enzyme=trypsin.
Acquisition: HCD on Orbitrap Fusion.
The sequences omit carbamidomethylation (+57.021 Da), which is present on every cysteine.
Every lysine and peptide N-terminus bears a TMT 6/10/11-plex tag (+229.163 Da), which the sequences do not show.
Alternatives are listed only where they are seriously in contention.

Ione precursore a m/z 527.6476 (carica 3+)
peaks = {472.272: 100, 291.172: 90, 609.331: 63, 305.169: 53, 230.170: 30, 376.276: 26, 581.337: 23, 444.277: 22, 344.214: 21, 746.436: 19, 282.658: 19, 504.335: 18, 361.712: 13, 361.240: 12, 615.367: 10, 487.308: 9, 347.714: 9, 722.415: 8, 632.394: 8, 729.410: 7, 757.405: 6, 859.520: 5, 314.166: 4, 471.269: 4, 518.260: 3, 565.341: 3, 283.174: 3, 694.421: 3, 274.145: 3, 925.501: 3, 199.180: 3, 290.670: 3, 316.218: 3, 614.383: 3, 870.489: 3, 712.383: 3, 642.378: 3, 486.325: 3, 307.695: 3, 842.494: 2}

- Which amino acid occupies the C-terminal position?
  K, that is, lysine.

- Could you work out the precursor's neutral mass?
  That works out to 1579.921 Da: (m/z − 1.00728) × 3.

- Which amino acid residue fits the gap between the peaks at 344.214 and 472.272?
  The interval measures 128.058 and matches glutamine (Q), residue mass 128.059.

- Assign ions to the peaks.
  376.276: y1 +K, 504.335: y2 +Q, 632.394: y3 +Q, 746.436: y4 +N, 859.520: y5 +I, 344.214: b1 +N, 472.272: b2 +Q, 609.331: b3 +H, 305.169: b3^2+, 722.415: b4 +L, 361.712: b4^2+, 486.325: y2-18, 487.308: y2-17, 614.383: y3-18, 615.367: y3-17, 729.410: y4-17, 842.494: y5-17, 316.218: a1, 444.277: a2, 581.337: a3, 694.421: a4, 230.170: cleaved tag

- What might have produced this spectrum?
  NQHLINQQK (0.99)

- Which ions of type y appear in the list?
  y1, y2, y3, y4 and y5.

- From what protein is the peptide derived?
  Nucleoprotein TPR (Tpr, F1MA98), residues 1339 to 1347.

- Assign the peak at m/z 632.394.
  The peak at m/z 632.394 is assigned to y3, which represents the last 3 residues (QQK), charge 1+.